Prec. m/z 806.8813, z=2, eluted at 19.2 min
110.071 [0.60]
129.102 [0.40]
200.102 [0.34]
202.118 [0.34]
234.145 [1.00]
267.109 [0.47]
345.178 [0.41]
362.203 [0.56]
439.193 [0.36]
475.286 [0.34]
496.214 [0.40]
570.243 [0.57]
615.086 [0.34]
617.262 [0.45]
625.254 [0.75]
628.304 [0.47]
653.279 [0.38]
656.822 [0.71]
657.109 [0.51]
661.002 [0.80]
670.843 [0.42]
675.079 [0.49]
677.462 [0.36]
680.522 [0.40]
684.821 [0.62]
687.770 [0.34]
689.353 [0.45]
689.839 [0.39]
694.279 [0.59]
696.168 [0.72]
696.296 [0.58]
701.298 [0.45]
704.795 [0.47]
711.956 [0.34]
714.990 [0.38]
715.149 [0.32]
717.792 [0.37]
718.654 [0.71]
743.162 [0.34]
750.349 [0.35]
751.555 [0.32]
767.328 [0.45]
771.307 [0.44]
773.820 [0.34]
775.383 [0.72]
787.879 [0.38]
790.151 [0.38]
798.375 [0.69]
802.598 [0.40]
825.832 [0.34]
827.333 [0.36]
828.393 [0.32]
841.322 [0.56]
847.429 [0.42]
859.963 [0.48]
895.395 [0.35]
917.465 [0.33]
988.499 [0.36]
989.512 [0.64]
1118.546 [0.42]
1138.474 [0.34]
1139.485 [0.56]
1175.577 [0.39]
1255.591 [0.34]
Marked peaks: 110.071 = immonium H; 129.102 = y1-H2O+; 234.145 = y2+; 345.178 = y3-NH3+; 362.203 = y3+; 439.193 = b8-H2O++; 475.286 = y4+; 496.214 = b4+; 625.254 = b5+; 696.296 = b6+; 767.328 = b7+; 798.375 = parent-NH3++; 895.395 = b8+; 917.465 = y8+; 988.499 = y9+; 1138.474 = b10+
Putative peptide: TAEH(cam)EAAQQDLQSK, speculative; else TAE(cam)HEAAQQDLQSK, speculative; else TAEHE(cam)AAQQDLQSK, speculative; else (cam)-TAEHEAAQQDLQSK, speculative
The peaks do not settle the modification site.
Neutral mass: 1611.748 Da

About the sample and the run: The sample material stems from Mus musculus. Recorded for this sample: material: keratinocytes; genotype: Cre-inducible TurboID-MAP3K1 transgenic. For digestion, trypsin was used. Mass spectrometer Orbitrap Eclipse, fragmentation HCD.